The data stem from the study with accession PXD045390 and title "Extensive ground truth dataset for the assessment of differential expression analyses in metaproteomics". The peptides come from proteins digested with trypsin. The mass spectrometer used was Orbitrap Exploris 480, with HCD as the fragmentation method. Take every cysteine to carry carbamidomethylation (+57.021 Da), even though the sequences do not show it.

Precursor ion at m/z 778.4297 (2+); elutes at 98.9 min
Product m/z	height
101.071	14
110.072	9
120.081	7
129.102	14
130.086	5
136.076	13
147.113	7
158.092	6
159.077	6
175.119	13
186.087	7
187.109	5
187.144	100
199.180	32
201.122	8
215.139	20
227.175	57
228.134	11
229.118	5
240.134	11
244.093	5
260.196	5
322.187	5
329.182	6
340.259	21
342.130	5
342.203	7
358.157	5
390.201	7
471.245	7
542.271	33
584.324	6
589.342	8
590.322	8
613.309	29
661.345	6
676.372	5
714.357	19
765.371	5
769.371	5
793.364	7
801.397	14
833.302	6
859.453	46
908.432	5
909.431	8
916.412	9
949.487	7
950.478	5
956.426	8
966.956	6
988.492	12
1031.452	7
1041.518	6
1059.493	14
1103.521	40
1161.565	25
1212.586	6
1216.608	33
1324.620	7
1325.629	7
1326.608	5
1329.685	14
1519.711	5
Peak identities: {"y1+": 147.113, "y3+": 390.201, "y5+": 590.322, "y6+": 661.345, "y8+": 859.453, "y9+": 988.492, "y10+": 1103.521, "y11+": 1216.608, "y12+": 1329.685, "b2+": 227.175, "b3+": 340.259, "y1-H2O+": 129.102, "y1-NH3+": 130.086, "a2+": 199.180, "internal DEP": 342.130, "internal ILD": 342.203, "internal ILDE": 471.245}
Plausible peptides:
  LLILDEPTASLNEK: 0.99
PTMs: none
Mass error: -3.6 ppm
Share of listed intensity explained: 38%
Cleavages seen: 9 of 13
Order not fixed by the main ion series: P7-T8, S10-L11, N12-E13
Probably mixed in: TLNANDALGHYPDWSSPTMLK, 3+, precursor 777.71. Ions: b2+ 215.139, y2+ 260.196, b3+ 329.182, y6+ 676.372, y8+ 949.487, y10+ 1161.565, y11+ 1324.620